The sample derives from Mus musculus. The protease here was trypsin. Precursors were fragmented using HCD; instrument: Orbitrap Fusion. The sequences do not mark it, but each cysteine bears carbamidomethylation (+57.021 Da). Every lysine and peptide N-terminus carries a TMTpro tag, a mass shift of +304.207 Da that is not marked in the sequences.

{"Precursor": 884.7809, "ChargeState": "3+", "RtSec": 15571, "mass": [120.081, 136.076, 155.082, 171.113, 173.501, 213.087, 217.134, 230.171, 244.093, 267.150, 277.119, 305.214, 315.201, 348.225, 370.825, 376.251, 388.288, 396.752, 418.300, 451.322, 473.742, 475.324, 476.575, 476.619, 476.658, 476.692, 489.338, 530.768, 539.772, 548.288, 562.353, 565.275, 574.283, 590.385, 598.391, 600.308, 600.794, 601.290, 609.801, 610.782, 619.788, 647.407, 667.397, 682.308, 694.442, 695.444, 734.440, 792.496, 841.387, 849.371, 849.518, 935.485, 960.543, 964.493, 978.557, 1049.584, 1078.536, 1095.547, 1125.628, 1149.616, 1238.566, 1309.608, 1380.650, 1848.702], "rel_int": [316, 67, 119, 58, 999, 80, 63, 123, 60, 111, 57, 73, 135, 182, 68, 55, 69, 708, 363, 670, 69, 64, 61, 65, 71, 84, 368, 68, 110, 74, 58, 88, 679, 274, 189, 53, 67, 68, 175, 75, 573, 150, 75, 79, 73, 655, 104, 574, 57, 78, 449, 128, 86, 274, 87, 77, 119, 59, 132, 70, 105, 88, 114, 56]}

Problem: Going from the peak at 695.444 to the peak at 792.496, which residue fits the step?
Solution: A residue mass of 97.053, that of proline (P), matches the observed gap of 97.052.

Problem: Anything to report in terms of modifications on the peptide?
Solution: No.

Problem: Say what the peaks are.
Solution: 451.322 (y1+ +K) | 598.391 (y2+ +F) | 695.444 (y3+ +P) | 348.225 (y3++) | 792.496 (y4+ +P) | 396.752 (y4++) | 849.518 (y5+ +G) | 978.557 (y6+ +E) | 1125.628 (y7+ +F) | 418.300 (b1+ +L) | 489.338 (b2+ +A) | 590.385 (b3+ +T) | 647.407 (b4+ +G) | 734.440 (b5+ +S) | 964.493 (b7+ +DD) | 1078.536 (b8+ +N) | 1238.566 (b9+ +C) | 1309.608 (b10+ +A) | 1380.650 (b11+ +A) | 960.543 (y6-H2O+) | 155.082 (GP internal) | 277.119 (FE internal) | 120.081 (imm F) | 305.214 (cleaved tag)

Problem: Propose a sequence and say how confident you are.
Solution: {"LATGSDDNCAAFFEGPPFK": "near certain"}

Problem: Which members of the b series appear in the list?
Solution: b1, b2, b3, b4, b5, b7, b8, b9, b10 and b11.

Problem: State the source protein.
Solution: WD repeat-containing protein 1 (Wdr1, O88342), residues 162 to 180.

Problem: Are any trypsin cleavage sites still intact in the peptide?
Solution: None were missed.

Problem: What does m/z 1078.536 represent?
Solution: Ion: b8+. m/z: 1078.536. Corresponds to the first 8 residues (LATGSDDN), charge 1+.